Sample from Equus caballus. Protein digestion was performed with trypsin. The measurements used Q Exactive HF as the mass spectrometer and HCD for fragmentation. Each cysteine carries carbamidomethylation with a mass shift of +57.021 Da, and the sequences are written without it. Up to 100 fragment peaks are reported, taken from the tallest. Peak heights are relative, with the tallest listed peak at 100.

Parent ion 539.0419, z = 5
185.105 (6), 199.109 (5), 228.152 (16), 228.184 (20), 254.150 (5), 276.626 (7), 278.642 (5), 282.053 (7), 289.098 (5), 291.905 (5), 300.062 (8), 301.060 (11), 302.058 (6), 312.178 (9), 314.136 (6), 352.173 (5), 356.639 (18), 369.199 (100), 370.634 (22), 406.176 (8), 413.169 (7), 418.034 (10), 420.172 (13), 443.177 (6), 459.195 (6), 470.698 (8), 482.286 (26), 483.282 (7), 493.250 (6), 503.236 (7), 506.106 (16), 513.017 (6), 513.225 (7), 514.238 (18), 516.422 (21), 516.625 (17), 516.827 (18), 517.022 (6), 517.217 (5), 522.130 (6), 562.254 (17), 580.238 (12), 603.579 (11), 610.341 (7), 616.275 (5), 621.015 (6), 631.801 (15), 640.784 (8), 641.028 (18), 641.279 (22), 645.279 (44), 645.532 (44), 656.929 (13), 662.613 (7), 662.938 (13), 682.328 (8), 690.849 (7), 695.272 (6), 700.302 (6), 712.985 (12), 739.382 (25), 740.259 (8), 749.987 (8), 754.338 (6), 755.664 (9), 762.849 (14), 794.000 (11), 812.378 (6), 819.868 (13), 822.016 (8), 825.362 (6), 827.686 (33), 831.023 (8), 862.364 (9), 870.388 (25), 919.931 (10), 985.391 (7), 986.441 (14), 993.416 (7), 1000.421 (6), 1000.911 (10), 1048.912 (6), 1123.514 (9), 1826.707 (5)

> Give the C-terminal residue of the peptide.
Arginine, symbol R.

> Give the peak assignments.
185.105 is y3²⁺, 312.178 is y2, 314.136 is int. PTD, 352.173 is y3-NH3, 369.199 is y3, 443.177 is int. PTDE, 482.286 is y4, 562.254 is y9²⁺, 580.238 is int. PTDEH, 610.341 is y5, 641.279 is b16³⁺, 754.338 is y12-NH3²⁺, 755.664 is y18³⁺, 762.849 is y12²⁺, 794.000 is b20³⁺, 819.868 is y13²⁺, 827.686 is y20³⁺, 870.388 is y14²⁺, 919.931 is y15²⁺, 986.441 is y8, 1123.514 is y9

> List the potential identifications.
{"IPTDEHCVTNCQLHSECQIGHR": "firm, 99%"}